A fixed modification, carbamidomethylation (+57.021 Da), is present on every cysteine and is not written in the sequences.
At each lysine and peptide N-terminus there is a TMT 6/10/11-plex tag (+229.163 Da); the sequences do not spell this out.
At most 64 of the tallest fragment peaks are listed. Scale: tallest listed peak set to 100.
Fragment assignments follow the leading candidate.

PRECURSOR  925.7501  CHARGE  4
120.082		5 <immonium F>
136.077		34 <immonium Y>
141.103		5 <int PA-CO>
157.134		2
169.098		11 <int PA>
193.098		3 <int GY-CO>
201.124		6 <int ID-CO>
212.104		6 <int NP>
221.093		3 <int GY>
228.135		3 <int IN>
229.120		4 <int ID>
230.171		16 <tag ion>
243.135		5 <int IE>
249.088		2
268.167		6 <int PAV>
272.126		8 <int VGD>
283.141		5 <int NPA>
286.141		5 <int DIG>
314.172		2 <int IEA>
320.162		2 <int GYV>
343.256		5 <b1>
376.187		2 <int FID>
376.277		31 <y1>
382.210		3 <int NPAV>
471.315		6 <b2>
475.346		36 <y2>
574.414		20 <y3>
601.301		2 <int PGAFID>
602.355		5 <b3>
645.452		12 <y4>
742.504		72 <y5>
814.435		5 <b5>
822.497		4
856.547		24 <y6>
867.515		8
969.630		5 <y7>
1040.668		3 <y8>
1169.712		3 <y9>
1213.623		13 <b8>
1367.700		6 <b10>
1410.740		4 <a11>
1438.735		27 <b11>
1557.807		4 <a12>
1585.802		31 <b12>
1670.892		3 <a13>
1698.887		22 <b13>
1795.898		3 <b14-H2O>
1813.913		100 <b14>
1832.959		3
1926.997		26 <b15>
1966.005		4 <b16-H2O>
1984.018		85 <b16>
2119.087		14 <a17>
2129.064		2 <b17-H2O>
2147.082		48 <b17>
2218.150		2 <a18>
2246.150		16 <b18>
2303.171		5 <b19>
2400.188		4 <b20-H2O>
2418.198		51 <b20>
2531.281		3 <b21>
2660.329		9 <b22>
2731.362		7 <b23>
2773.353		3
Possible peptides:
1) LQMPDRENPGAFIDIGYVGDIEAINPAVVK, very high
Molecular formula: C161[13C]8H269N39[15N]2O49S
Theoretical neutral mass: 3698.9748 Da
Precursor mass error: -0.9 ppm
Cleavages seen: 25 of 29
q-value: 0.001
Organism: Cupriavidus necator
Observed mass: 3698.971 Da
Stretches of unproven order: P4-D5, R6-N8, P9-G10

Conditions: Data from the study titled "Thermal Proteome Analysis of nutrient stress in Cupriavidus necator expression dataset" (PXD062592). The biological source of the sample is Cupriavidus necator H16. Conditions of this sample: strain: H16; material: cells. Cleavage enzyme: trypsin. Spectra were acquired on Q Exactive. Fragment m/z values are singly charged equivalents where a charge could be assigned, and as recorded otherwise.